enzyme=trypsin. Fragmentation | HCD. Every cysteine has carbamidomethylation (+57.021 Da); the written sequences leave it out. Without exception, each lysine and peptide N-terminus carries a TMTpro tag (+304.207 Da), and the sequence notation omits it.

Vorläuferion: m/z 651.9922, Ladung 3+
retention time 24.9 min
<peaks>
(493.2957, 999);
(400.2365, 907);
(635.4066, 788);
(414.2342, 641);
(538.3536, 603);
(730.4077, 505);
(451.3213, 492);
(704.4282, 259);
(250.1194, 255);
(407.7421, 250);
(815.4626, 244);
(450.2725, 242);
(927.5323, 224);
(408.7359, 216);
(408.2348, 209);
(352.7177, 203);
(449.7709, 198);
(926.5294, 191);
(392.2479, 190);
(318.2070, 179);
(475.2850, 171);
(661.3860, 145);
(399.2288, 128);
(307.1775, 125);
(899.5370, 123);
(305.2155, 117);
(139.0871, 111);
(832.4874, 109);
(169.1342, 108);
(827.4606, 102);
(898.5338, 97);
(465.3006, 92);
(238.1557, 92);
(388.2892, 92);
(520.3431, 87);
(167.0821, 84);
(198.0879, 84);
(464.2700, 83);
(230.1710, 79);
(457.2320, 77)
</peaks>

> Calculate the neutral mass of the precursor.
Applying (m/z − 1.00728) × 3 yields 1952.955 Da.

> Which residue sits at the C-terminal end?
Lysine (K)

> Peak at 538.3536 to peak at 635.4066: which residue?
The spacing of 97.0530 matches proline (P), whose residue mass is 97.0528.

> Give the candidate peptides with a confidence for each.
STPAS[Phospho]PVQS[Phospho]PSK [0.99]

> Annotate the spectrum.
493.2957 (b2), 635.4066 (y3), 538.3536 (y2), 730.4077 (b5-H3PO4), 451.3213 (y1), 704.4282 (y4-H3PO4), 927.5323 (b7-H3PO4 M+1), 352.7177 (y4-H3PO4++), 926.5294 (b7-H3PO4), 392.2479 (b1), 318.2070 (y3++), 475.2850 (b2-H2O), 661.3860 (b4), 305.2155 (tag ion), 832.4874 (y5-H3PO4), 827.4606 (b6-H3PO4), 465.3006 (a2), 520.3431 (y2-H2O)

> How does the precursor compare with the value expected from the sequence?
With a calculated m/z of 651.9908, the error comes to +2.1 ppm.